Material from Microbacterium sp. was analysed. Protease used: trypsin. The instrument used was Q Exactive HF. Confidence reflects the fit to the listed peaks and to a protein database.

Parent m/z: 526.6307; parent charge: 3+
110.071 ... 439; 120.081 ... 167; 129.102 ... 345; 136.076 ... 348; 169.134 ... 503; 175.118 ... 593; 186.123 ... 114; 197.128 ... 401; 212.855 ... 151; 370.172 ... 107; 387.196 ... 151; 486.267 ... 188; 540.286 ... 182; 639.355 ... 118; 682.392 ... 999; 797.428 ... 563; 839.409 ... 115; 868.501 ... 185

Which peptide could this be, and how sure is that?
  TRPNAVTGVPVVPDR: high, 99%

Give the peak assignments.
* 169.134 = int(VP-CO)
* 175.118 = y1
* 197.128 = int(VP)
* 370.172 = y3-NH3
* 387.196 = y3
* 486.267 = y4
* 540.286 = b5
* 639.355 = b6
* 682.392 = y6
* 797.428 = b8